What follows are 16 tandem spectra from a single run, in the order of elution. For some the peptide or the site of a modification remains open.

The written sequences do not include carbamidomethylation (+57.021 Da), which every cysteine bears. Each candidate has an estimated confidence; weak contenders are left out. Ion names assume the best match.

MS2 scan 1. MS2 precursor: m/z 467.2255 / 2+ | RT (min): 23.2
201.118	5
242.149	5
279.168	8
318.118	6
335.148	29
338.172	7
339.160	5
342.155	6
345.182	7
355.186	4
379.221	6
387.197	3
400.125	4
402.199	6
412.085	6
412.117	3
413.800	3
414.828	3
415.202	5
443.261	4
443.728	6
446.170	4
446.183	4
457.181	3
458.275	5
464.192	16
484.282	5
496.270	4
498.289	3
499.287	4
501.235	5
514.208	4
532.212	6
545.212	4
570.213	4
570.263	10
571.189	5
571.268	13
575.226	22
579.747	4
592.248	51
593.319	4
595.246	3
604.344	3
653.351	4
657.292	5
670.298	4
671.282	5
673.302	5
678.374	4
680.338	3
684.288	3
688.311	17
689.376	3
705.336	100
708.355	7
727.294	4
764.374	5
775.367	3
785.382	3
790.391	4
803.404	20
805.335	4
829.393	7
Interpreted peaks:
- 335.148: y2 +CR
- 464.192: y3 +E
- 592.248: y4 +Q
- 705.336: y5 +L
- 318.118: y2-NH3
- 446.183: y3-H2O
- 575.226: y4-NH3
- 688.311: y5-NH3
- 242.149: int LQ
Rank 1: DILQECR (prob. 99%)

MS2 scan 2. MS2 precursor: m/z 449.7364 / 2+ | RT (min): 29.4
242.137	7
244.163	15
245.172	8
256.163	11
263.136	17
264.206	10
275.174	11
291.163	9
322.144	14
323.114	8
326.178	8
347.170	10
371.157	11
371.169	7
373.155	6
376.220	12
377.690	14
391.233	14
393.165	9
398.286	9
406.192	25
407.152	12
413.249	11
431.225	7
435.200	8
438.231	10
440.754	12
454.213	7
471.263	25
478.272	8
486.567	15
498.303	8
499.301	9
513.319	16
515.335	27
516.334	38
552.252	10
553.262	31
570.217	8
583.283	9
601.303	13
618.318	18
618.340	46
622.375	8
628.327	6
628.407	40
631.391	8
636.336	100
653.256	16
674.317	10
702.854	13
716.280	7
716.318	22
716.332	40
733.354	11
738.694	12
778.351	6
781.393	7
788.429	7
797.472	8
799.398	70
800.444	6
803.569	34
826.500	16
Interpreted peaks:
- 244.163: y2 +PK
- 391.233: y3 +F
- 478.272: y4 +S
- 636.336: y6 +GT
- 799.398: y7 +Y
- 263.136: b2 +VY
- 618.318: y6-H2O
- 781.393: y7-H2O
Rank 1: VYGTSFPK (prob. 99%)

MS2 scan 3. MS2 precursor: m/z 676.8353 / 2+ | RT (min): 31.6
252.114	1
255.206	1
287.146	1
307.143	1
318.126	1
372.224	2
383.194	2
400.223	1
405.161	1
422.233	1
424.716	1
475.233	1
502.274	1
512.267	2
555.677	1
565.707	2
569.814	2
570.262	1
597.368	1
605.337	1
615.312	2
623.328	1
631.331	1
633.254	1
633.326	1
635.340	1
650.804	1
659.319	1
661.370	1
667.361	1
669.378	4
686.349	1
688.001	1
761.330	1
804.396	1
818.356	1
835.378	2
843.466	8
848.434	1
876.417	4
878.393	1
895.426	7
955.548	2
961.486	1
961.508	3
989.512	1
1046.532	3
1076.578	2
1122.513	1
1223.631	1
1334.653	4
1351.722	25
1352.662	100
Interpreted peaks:
- 307.143: y2 +CK
- 835.378: y7
- 633.326: b5
- 876.417: b7 +EN
- 989.512: b8 +L
- 1046.532: b9 +G
- 961.508: a8
- 1352.662: precursor
Rank 1: TLFRDENLGCK (prob. 90%)

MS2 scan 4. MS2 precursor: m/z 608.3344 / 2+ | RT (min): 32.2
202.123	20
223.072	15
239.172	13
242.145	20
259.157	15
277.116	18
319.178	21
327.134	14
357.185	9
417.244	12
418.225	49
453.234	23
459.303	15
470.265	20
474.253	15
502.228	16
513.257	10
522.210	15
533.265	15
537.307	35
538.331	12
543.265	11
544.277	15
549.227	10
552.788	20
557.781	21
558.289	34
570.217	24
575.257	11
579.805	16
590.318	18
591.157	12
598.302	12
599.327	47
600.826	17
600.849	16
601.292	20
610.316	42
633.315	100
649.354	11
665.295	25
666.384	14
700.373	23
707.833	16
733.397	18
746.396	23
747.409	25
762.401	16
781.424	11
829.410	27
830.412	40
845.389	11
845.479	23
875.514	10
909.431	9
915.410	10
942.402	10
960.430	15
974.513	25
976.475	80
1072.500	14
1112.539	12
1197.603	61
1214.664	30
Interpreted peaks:
- 418.225: y4
- 633.315: y6 +TN
- 746.396: y7 +I
- 845.479: y8 +V
- 974.513: y9 +E
- 242.145: b2 +QI
- 470.265: b4 +EV
- 453.234: b4-NH3
- 666.384: b6-H2O
- 781.424: b7-NH3
- 599.327: precursor-H2O^2
Rank 1: QIEVITNPSSK (prob. 99%)

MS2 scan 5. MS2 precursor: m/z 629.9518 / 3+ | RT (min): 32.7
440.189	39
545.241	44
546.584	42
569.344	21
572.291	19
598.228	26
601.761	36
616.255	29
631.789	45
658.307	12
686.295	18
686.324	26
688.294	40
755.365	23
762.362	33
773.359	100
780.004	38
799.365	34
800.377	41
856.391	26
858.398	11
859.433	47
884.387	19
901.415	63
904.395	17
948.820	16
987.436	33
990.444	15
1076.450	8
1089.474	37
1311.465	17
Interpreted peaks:
- 572.291: y4
- 686.324: y5 +N
- 773.359: y6 +S
- 901.415: y7 +Q
- 1089.474: y9 +GM
- 545.241: y9^2
- 686.295: b6
- 799.365: b7 +I
- 856.391: b8 +G
- 987.436: b9 +M
- 601.761: b11^2 +QS
- 884.387: y7-NH3
- 598.228: b5-NH3
Rank 1: KDCPNAIGMQSNYAYR (prob. 90%)

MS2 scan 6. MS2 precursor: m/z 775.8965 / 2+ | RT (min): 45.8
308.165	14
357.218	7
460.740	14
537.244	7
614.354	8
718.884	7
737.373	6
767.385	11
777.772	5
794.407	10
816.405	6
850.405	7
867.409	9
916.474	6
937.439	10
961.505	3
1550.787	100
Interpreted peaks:
- 614.354: y6
- 816.405: y8 +DS
- 537.244: b5
- 850.405: b8 +VVD
- 937.439: b9 +S
- 767.385: precursor-NH3^2
- 1550.787: precursor
Rank 1: DNGIHVVDSPAEIGK (prob. 90%)

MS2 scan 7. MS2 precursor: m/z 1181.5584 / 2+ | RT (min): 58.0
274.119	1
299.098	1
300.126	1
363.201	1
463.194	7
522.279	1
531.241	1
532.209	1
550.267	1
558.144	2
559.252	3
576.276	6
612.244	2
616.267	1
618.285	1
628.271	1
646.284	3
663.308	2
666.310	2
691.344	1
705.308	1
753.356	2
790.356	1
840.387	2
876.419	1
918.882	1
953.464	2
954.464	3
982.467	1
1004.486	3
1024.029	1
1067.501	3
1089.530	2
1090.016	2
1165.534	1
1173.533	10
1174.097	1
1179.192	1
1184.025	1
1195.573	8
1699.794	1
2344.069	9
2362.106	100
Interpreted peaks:
- 666.310: y6
- 753.356: y7 +S
- 840.387: y8 +S
- 953.464: y9 +L
- 1067.501: y10 +N
- 1195.573: y12 +GA
- 1699.794: y17
- 300.126: b3 +NAN
- 463.194: b4 +Y
- 576.276: b5 +I
- 663.308: b6 +S
- 876.419: b9 +GGV
- 1004.486: b10 +Q
- 559.252: b5-NH3
- 646.284: b6-NH3
- 2362.106: precursor
Rank 1: NANYISGGVQYGANLSSGSNNFK (prob. 99%)

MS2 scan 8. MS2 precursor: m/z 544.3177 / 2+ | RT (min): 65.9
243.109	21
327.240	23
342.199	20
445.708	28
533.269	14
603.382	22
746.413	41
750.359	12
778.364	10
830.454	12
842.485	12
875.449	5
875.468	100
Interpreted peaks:
- 746.413: y6
- 875.468: y7 +E
- 342.199: b3 +VIE
Rank 1: VIEQVSTRR (prob. 85%)

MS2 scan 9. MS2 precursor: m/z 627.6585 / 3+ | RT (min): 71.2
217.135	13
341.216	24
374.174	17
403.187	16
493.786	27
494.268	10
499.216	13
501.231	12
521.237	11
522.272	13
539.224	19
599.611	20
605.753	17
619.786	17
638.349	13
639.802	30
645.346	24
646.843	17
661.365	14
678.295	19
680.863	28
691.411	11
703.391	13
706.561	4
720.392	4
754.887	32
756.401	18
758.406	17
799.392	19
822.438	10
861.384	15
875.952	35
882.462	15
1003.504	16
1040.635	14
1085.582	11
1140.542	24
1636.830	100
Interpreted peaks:
- 493.786: y8^2
- 645.346: y11^2 +STD
- 680.863: y12^2 +A
- 1636.830: y14 +EF
- 374.174: b3 +MIE
- 521.237: b4 +F
- 217.135: a2
- 341.216: int INL
Rank 1: MIEFASTDVINLTDRR (prob. 90%)

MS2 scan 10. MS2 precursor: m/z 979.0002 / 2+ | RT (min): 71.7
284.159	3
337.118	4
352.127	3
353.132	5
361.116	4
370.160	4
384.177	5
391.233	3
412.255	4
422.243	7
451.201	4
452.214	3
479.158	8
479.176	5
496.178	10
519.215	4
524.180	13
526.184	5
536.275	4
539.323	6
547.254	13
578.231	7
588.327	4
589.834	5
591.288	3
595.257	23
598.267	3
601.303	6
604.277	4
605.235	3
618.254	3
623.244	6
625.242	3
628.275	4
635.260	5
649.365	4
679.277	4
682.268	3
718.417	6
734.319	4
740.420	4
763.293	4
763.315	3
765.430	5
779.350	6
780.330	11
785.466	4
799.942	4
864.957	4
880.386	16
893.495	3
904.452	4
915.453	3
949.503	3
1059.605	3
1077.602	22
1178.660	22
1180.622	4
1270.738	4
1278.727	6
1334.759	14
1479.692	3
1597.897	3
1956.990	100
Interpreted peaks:
- 422.243: y3 +M(ox)KK
- 649.365: y5 +IN
- 1077.602: y9
- 1178.660: y10 +T
- 589.834: y10^2
- 1334.759: y12 +GV
- 361.116: b4
- 524.180: b5 +Y
- 623.244: b6 +V
- 779.350: b8 +GV
- 880.386: b9 +T
- 605.235: b6-H2O
- 595.257: a6
- 1956.990: precursor
- 451.201: int GMYV
Rank 1: GDGMYVGVTPALFINM(ox)KK (prob. 90%)

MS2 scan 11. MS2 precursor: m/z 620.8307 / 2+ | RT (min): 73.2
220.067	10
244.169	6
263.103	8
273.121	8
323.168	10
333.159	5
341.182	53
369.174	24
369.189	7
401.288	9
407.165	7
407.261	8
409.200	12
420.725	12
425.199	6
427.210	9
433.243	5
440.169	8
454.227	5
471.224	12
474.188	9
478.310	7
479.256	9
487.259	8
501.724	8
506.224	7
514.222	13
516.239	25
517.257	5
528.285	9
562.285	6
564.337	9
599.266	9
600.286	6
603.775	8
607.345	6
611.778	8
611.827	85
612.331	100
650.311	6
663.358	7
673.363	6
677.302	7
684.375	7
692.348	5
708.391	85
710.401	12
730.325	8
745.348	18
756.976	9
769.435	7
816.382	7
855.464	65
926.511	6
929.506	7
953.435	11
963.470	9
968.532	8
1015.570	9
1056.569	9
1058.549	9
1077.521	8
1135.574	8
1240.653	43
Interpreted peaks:
- 407.261: y3 +FLK
- 478.310: y4 +A
- 607.345: y5 +E
- 708.391: y6 +T
- 855.464: y7 +F
- 968.532: y8 +L
- 528.285: y9^2 +S
- 273.121: b3 +QGS
- 369.174: b4-NH3
- 516.239: b5-NH3
- 745.348: b7-H2O
- 816.382: b8-H2O
- 963.470: b9-H2O
- 1077.521: b10-NH3
- 611.827: precursor-H2O^2
- 612.331: precursor-NH3^2
- 1240.653: precursor
Rank 1: QGSLFTEAFLK (prob. 99%)

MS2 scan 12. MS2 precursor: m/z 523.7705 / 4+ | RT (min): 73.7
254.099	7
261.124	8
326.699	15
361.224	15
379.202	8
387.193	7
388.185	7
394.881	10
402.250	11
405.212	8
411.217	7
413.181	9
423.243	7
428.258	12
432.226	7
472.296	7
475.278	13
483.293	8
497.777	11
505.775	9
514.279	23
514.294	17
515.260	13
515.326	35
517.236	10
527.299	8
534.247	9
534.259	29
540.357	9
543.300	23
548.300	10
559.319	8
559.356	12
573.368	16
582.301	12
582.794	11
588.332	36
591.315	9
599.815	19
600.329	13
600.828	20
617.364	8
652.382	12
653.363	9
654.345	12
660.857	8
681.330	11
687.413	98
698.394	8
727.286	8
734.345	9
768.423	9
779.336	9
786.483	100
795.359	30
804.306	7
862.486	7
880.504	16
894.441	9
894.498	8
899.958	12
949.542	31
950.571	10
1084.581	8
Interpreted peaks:
- 402.250: y3 +QVR
- 515.326: y4 +I
- 652.382: y5 +H
- 326.699: y5^2
- 880.504: y7 +ID
- 514.294: y8^2 +F
- 1084.581: y9 +G
- 599.815: y10^2 +N
- 387.193: b3 +KEE
- 534.259: b4 +F
- 681.330: b5 +F
- 795.359: b6 +N
- 894.441: b7 +V
- 862.486: y7-H2O
- 505.775: y8-NH3^2
- 591.315: y10-NH3^2
- 517.236: b4-NH3
- 432.226: int NGFI
Rank 1: KEEFFNVNGFIDHIQVR (prob. 99%)

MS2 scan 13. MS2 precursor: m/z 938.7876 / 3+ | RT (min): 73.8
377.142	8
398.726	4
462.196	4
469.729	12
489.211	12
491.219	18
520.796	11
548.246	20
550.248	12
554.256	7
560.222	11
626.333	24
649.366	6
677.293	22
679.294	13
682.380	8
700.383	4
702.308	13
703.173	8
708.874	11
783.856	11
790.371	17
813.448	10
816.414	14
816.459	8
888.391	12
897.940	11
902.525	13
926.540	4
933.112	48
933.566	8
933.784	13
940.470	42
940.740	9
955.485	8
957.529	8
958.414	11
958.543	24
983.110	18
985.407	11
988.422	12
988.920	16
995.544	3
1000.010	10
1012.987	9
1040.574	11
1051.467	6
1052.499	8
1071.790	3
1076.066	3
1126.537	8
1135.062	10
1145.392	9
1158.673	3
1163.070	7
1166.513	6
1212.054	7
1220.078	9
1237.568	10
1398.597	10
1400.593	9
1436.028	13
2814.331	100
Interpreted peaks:
- 491.219: y4
- 548.246: y5 +G
- 677.293: y6 +E
- 790.371: y7 +L
- 1051.467: y9 +NF
- 1166.513: y10 +D
- 1400.593: y12 +SF
- 813.448: b7
- 926.540: b8 +L
- 1040.574: b9 +N
- 520.796: b9^2
- 626.333: b11^2 +PN
- 1012.987: b17^2
- 1220.078: b21^2
- 816.414: b14-NH3^2
- 933.112: precursor-NH3^3
- 2814.331: precursor
- 462.196: int PNYS
- 489.211: int NPNY
Rank 1: NLKIESQLNPNYSFDNFLEGDSNR (prob. 99%)

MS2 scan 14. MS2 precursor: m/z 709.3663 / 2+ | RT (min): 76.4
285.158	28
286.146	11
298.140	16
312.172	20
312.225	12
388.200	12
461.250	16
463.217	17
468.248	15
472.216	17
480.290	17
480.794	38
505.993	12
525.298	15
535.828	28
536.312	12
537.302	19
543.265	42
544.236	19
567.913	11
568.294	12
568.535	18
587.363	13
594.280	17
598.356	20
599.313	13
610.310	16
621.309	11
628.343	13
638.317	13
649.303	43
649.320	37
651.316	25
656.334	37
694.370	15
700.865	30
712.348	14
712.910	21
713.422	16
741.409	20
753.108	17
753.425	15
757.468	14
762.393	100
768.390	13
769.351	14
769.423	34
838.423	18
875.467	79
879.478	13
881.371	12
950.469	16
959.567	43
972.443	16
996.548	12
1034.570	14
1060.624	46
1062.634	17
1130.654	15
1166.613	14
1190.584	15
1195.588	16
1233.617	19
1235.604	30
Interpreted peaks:
- 461.250: y4
- 649.303: y6 +GM
- 762.393: y7 +L
- 875.467: y8 +L
- 1233.617: y11 +GDW
- 543.265: b5
- 656.334: b6 +L
- 769.423: b7 +L
- 638.317: b6-H2O
- 628.343: a6
- 700.865: precursor-NH3^2
- 472.216: int IGDW
Rank 1: AIGDWLLGMNATR (prob. 90%)

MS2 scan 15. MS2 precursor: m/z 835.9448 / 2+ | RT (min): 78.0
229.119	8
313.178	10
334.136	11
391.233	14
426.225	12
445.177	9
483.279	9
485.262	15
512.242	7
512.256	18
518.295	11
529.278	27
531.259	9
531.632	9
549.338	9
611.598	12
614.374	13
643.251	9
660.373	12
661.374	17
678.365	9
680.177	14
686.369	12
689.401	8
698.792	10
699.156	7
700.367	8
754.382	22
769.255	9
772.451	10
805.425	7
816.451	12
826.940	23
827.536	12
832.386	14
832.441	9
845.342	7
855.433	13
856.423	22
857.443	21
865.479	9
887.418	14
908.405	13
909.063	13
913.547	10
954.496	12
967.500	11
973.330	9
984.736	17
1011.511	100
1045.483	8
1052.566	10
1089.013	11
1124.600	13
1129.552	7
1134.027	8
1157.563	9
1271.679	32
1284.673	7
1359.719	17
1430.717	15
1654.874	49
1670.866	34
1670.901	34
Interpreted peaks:
- 754.382: y6
- 855.433: y7 +T
- 954.496: y8 +V
- 1011.511: y9 +G
- 1124.600: y10 +I
- 1271.679: y11 +F
- 660.373: b6
- 816.451: b8 +GV
- 529.278: b5-H2O
- 700.367: b7-NH3
- 826.940: precursor-H2O^2
Rank 1: QIASFIGVTPEFFSK (prob. 90%)

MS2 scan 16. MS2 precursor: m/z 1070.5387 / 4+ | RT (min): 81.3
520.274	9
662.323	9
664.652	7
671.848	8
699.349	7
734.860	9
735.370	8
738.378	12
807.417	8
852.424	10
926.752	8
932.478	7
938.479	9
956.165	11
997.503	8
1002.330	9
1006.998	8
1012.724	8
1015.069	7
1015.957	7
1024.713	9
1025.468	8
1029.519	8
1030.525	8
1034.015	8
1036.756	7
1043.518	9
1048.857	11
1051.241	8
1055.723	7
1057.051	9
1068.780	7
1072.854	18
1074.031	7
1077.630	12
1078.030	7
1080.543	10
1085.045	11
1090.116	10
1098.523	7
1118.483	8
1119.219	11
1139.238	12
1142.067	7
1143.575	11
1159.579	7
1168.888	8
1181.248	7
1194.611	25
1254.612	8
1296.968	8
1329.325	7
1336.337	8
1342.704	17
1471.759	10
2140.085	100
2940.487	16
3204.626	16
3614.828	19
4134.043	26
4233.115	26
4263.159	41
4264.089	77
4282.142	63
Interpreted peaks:
- 520.274: y4
- 738.378: y6 +AF
- 852.424: y7 +N
- 699.349: y13^2
- 734.860: y14^2 +A
- 1034.015: y20^2
- 1029.519: b28^3
- 1181.248: b33^3
- 1296.968: b36^3 +AFE
- 662.323: y12-NH3^2
- 1074.031: y21-NH3^2
- 1080.543: b10-NH3
- 1098.523: b19-NH3^2
Rank 1: ADQIQTVNNIEDRKDYLVPIVADAEAGFGGNLNAFELMK (prob. 60%)

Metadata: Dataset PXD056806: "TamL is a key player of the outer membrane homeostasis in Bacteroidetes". Species: Flavobacterium johnsoniae. Sample conditions: medium: CYE medium. Proteins were proteolysed with trypsin. The spectra were recorded on timsTOF Pro.